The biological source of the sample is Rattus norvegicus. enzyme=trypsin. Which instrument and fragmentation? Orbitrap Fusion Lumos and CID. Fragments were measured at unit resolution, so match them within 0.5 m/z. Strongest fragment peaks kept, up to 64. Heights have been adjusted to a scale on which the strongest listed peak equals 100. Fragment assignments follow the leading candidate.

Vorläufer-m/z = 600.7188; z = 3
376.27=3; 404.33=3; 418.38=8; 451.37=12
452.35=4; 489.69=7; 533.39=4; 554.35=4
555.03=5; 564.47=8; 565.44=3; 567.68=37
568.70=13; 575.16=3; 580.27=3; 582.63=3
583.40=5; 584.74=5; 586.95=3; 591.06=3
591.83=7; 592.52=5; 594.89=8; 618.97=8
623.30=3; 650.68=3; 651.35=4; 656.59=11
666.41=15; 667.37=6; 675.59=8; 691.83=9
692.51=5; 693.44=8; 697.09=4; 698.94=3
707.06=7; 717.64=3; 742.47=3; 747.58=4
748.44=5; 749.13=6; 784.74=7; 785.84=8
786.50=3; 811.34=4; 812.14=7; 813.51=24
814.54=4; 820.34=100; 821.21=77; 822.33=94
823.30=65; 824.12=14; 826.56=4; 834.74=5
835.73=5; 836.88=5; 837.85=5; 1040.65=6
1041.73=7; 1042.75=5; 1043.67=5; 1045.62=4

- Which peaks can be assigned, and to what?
  418.38 = b1 | 451.37 = y1 | 452.35 = y1 iso1 | 564.47 = y2 | 565.44 = y2 iso1 | 594.89 = precursor-H2O^3 | 618.97 = b6^2 or y5-H2O^2 | 656.59 = y6^2 | 666.41 = b7-H2O^2 | 691.83 = y7^2 | 693.44 = y3

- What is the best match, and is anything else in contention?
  {"[TMTpro]-LAGK[TMTpro]EELK[TMTpro]": "95%"}

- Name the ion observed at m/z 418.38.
  What appears at m/z 418.38 is b1, namely the first residue (L), charge 1+.